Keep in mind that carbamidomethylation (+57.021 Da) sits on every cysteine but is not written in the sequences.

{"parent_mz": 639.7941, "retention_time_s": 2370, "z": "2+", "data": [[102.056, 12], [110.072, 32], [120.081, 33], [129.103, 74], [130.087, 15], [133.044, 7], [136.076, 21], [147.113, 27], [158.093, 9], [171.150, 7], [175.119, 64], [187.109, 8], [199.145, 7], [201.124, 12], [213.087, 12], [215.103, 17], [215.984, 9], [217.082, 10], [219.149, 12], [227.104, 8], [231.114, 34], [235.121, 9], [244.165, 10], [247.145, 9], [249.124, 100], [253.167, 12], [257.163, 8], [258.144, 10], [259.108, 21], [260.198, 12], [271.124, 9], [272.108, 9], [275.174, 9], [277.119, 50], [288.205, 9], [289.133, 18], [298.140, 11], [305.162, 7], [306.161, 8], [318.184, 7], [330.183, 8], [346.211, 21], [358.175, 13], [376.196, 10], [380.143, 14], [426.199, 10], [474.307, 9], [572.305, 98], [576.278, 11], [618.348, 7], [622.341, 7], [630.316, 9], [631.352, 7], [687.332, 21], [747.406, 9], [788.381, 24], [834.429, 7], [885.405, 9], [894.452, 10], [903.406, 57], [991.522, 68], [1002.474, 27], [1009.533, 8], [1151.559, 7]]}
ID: EFVDTDPEAQK [very high]
Formula: C55H83N13O22; Mass error: -3.1 ppm; Share of listed intensity explained: 59%; Backbone bonds with an ion: 8 of 10; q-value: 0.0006; Protein's organism: Ectocarpus siliculosus; Measured neutral mass: 1277.574 Da; Residues the ladder does not order: E1-F2, P7-E8
Explained peaks:
102.056: a1+
120.081: immonium F
129.103: y1-H2O+
130.087: y1-NH3+
147.113: y1+
187.109: int VD-CO
213.087: int DP
215.103: int VD
217.082: int DT
219.149: int FV-CO
227.104: int PE
247.145: int FV
249.124: a2+
257.163: y2-H2O+
258.144: y2-NH3+
259.108: b2-H2O+
275.174: y2+
277.119: b2+
298.140: int PEA
346.211: y3+
358.175: b3-H2O+
426.199: int PEAQ
572.305: y5+
687.332: y6+
788.381: y7+
885.405: y8-H2O+
903.406: y8+
1002.474: y9+
Probably co-isolated: KCPFTGDVSIR/2 at m/z 640.33, with y1+ 175.119, y2+ 288.205, b2+ 289.133, y4+ 474.307, y7+ 747.406, y9+ 991.522, y10+ 1151.559

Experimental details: Sample source (organism): Ectocarpus siliculosus. The sample: strain: Ec32; material: histones from isolated nuclei; extract: acid-extracted histones, SDS-PAGE gel band, protease digest. The proteins had been digested by trypsin. Run on Q Exactive HF-X, fragmented with HCD.